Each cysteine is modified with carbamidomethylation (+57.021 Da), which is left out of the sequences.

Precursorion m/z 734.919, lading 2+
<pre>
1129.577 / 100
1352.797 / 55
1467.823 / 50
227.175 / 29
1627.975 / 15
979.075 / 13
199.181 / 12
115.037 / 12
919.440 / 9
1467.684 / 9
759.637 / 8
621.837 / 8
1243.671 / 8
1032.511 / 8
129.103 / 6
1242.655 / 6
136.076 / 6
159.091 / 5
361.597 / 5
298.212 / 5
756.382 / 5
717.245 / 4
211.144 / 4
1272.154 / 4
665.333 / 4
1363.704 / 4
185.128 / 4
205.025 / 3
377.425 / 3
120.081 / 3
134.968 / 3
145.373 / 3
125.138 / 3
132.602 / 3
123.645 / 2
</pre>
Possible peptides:
1. ILLPLYEVDDLR(+10.01) - high
PTMs: a heavy SILAC label on R12; Monoisotopic mass: 1467.8213 Da; Bond coverage: 7 of 11; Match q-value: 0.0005; Source protein: Single-stranded DNA cytosine deaminase (AICDA, Q9GZX7); Organism: Homo sapiens; Stretches of unproven order: E7-D10
Matched peaks:
<pre>
1129.577 / 100 <y9>
1352.797 / 55 <unknown>
1467.823 / 50 <unknown>
227.175 / 29 <b2>
1627.975 / 15 <unknown>
979.075 / 13 <unknown>
199.181 / 12 <a2>
115.037 / 12 <unknown>
919.440 / 9 <y7>
1467.684 / 9 <unknown>
759.637 / 8 <unknown>
621.837 / 8 <y10²⁺>
1243.671 / 8 <unknown>
1032.511 / 8 <y8>
129.103 / 6 <unknown>
1242.655 / 6 <y10>
136.076 / 6 <Imm-Y>
159.091 / 5 <unknown>
361.597 / 5 <unknown>
298.212 / 5 <y2>
756.382 / 5 <y6>
717.245 / 4 <unknown>
211.144 / 4 <int LP>
1272.154 / 4 <unknown>
665.333 / 4 <unknown>
1363.704 / 4 <unknown>
185.128 / 4 <y1>
205.025 / 3 <unknown>
377.425 / 3 <unknown>
120.081 / 3 <unknown>
134.968 / 3 <unknown>
145.373 / 3 <unknown>
125.138 / 3 <unknown>
132.602 / 3 <unknown>
123.645 / 2 <unknown>
</pre>

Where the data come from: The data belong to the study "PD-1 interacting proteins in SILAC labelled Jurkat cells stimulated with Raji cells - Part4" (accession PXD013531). Origin (species): Homo sapiens. Sample details: strain: Jurkat T cells with heavy-labelled Raji B cells; material: PD-1-OST affinity-purified complexes from cell lysate; extract: Strep-Tactin affinity purification. Proteolytic enzyme: trypsin. Note that the instrument was Orbitrap Fusion Lumos. Note that fragments of known charge are reported as if singly charged.